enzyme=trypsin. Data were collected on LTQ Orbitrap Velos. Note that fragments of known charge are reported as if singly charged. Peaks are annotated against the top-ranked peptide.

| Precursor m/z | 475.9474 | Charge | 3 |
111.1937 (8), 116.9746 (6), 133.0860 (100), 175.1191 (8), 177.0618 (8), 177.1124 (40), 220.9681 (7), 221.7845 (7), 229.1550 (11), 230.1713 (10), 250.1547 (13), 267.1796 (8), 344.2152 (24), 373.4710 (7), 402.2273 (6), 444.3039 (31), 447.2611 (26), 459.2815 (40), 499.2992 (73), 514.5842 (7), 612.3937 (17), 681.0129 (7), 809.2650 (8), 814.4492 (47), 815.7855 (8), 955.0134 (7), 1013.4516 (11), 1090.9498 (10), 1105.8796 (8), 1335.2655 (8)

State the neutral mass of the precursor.
Mass (neutral) 1424.820 Da, computed as (m/z − 1.00728) × 3.

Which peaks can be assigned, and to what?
[(175.1191, "y1 +R"), (499.2992, "y4 +PQV"), (250.1547, "y4^2"), (444.3039, "b2 +(+229.16)-TI"), (612.3937, "b4 +PA"), (814.4492, "b6 +SD"), (230.1713, "intact tag")]

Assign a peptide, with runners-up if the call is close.
1. (+229.16)-TIPASDLPQVR: 99%